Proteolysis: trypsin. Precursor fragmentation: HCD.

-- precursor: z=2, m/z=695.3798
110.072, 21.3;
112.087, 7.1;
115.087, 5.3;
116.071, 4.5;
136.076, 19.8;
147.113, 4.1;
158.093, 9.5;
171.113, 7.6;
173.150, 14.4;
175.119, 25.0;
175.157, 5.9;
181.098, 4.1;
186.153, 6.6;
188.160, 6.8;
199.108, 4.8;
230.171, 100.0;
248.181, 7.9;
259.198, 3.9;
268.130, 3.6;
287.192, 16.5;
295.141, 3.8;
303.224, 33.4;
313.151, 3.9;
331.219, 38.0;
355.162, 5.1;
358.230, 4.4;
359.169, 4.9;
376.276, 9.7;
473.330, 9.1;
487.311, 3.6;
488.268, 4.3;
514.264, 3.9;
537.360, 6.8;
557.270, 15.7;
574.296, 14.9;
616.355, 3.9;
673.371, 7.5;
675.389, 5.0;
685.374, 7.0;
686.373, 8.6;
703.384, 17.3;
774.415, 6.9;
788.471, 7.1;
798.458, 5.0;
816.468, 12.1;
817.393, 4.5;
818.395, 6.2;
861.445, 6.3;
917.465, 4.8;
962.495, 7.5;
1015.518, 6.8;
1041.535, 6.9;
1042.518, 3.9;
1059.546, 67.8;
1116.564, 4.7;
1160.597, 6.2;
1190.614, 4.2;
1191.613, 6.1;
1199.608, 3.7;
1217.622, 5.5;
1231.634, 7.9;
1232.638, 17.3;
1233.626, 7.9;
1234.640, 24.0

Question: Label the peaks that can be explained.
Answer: {"y1 +R": 175.119, "y5": 574.296, "y7 +SL": 774.415, "y8 +S": 861.445, "y9 +T": 962.495, "y10 +P": 1059.546, "b1 +[TMT6plex]-T": 331.219, "b4 +PTS": 616.355, "b5 +S": 703.384, "b6 +L": 816.468, "y1-NH3": 158.093, "y3-NH3": 359.169, "y5-NH3": 557.270, "y10-H2O": 1041.535, "y10-NH3": 1042.518, "b5-H2O": 685.374, "b6-H2O": 798.458, "a1": 303.224, "a5": 675.389, "a6": 788.471, "prec-H2O++": 686.373, "internal-PT-CO": 171.113, "internal-PT-H2O": 181.098, "internal-PT": 199.108, "internal-PTN-H2O": 295.141, "internal-PTN": 313.151, "Imm-R-NH3": 112.087, "intact tag": 230.171}

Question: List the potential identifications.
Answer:
1. [TMT6plex]-TPTSSLPTNSR	confident, 99%

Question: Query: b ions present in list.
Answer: b1, b4, b5 and b6.

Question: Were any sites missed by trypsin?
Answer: Missed cleavages: none.

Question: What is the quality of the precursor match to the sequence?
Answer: That is an error of -0.9 ppm, since the calculated m/z is 695.3804.

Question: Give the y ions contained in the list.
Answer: y1, y5, y7, y8, y9 and y10.